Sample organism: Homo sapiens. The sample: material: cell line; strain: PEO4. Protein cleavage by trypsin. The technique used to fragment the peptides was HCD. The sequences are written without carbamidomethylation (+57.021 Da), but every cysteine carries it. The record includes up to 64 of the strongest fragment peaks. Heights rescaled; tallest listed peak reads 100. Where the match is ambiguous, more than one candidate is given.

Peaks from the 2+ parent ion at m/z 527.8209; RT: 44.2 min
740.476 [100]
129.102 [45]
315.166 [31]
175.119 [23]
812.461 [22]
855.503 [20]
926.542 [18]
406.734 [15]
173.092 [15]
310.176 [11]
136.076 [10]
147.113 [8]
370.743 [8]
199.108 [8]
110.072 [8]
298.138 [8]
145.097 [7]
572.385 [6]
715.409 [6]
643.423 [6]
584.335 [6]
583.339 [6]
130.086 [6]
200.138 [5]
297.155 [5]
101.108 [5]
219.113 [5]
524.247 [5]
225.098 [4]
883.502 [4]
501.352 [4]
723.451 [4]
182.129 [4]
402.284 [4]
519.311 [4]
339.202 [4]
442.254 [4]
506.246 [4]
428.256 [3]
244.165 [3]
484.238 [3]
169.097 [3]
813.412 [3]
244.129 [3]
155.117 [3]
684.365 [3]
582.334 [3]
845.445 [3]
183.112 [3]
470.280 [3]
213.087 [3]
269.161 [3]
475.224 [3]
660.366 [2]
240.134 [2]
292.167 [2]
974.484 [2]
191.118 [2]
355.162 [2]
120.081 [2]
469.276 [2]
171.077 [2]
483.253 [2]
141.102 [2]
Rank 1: KADPAAVVKR (confident)
Modified residues: none
Formula: C46H83N15O13
Monoisotopic mass: 1053.6295 Da
Precursor mass error: -2.1 ppm
Matched intensity: 53%
From protein: Actin filament-associated protein 1 (AFAP1, Q8N556)
Position in protein: 536-545
Species: Homo sapiens
Order not shown by the fragments: V8-K9
Identified fragments:
740.476 [100] y7
129.102 [45] ?
315.166 [31] b3
175.119 [23] y1
812.461 [22] ?
855.503 [20] y8
926.542 [18] y9
406.734 [15] ?
173.092 [15] ?
310.176 [11] ?
136.076 [10] ?
147.113 [8] ?
370.743 [8] y7^2+
199.108 [8] ?
110.072 [8] ?
298.138 [8] b3-NH3
145.097 [7] ?
572.385 [6] y5
715.409 [6] ?
643.423 [6] y6
584.335 [6] ?
583.339 [6] ?
130.086 [6] ?
200.138 [5] b2
297.155 [5] b3-H2O
101.108 [5] a1
219.113 [5] ?
524.247 [5] ?
225.098 [4] ?
883.502 [4] ?
501.352 [4] y4
723.451 [4] y7-NH3
182.129 [4] b2-H2O
402.284 [4] y3
519.311 [4] precursor-NH3^2+
339.202 [4] internal-PAAV
442.254 [4] ?
506.246 [4] ?
428.256 [3] y8^2+
244.165 [3] ?
484.238 [3] ?
169.097 [3] internal-PA
813.412 [3] ?
244.129 [3] ?
155.117 [3] ?
684.365 [3] ?
582.334 [3] ?
845.445 [3] ?
183.112 [3] b2-NH3
470.280 [3] ?
213.087 [3] internal-DP
269.161 [3] ?
475.224 [3] ?
660.366 [2] ?
240.134 [2] internal-PAA
292.167 [2] ?
974.484 [2] ?
191.118 [2] ?
355.162 [2] internal-ADPA
120.081 [2] ?
469.276 [2] ?
171.077 [2] ?
483.253 [2] b5
141.102 [2] internal-PA-CO